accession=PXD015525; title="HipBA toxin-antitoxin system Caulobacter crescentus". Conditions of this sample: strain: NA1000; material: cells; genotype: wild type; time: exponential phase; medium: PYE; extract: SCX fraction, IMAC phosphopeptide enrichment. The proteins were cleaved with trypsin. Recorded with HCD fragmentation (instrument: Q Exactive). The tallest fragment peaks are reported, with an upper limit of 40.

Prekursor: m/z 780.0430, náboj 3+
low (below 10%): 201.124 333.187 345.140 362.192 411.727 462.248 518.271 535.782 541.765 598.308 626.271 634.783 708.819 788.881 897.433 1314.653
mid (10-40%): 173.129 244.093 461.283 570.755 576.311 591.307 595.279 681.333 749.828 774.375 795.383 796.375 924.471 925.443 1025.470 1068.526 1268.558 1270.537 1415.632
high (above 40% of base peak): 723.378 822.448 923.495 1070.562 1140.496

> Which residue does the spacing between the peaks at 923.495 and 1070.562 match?
They sit 147.067 apart, and that matches phenylalanine (F) (residue mass 147.068).

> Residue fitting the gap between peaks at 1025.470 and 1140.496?
The gap is 115.026, which matches aspartate (D), residue mass 115.027.

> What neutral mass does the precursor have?
(m/z − 1.00728) × 3 = 2337.107 Da.

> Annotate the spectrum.
723.378 [y(6)], 923.495 [y(8)], 822.448 [y(7)], 1140.496 [b(9)], 1070.562 [y(9)], 576.311 [y(5)], 795.383 [b(6)], 1268.558 [b(10)], 461.283 [y(4)], 681.333 [b(5)], 1025.470 [b(8)], 244.093 [NE internal], 774.375 [p-NH3³⁺], 1415.632 [b(11)], 570.755 [b(9)²⁺], 173.129 [TV-CO internal], 749.828 [b(12)-H2O²⁺], 591.307 [y(10)-NH3²⁺], 518.271 [b(4)], 345.140 [NET internal], 634.783 [b(10)²⁺], 626.271 [b(10)-NH3²⁺], 411.727 [y(7)²⁺], 362.192 [y(6)²⁺], 462.248 [y(8)²⁺], 201.124 [TV internal], 535.782 [y(9)²⁺]

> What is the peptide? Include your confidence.
  VRDFYNETDQFTVFDSARK (prob. 99%)

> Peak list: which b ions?
b4, b5, b6, b8, b9, b10 and b11.

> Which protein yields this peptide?
Membrane alanine aminopeptidase (CCNA_01202, A0A0H3C5Y0), residues 644 to 662.